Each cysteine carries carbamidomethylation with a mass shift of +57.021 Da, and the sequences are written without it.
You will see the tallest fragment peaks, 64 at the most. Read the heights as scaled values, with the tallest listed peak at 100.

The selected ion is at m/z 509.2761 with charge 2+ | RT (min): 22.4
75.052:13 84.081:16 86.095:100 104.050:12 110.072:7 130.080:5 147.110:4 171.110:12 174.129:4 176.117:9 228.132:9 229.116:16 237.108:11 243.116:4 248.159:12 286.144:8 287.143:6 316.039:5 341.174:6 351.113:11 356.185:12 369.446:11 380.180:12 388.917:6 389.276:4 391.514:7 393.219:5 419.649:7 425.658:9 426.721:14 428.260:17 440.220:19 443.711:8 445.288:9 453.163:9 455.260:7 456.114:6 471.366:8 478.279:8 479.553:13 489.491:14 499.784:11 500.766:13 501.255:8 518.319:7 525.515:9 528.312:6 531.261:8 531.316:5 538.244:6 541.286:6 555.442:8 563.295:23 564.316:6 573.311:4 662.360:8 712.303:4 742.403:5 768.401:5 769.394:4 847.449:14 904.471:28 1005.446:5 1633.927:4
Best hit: IGGQVSEVTK, 90%
Modifications: none
Mass error: -12.3 ppm
Intensity explained: 39%
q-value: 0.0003
Measured neutral mass: 1016.538 Da
Explained peaks: 84.081 -> imm K-17 | 86.095 -> imm L/I | 147.110 -> y1 | 171.110 -> b2 | 228.132 -> b3 | 248.159 -> y2 | 356.185 -> b4 | 455.260 -> b5 | 500.766 -> p-17^2+ | 563.295 -> y5 | 662.360 -> y6 | 847.449 -> y8 | 904.471 -> y9

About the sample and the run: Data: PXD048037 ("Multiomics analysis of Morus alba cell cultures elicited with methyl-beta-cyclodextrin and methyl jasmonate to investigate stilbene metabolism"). Biological source: Morus alba. Sample details: material: suspension culture cells; extract: total protein, phenol extraction, tryptic digest. The digesting enzyme was trypsin. Recorded with CID fragmentation (instrument: 6550 iFunnel Q-TOF LC/MS).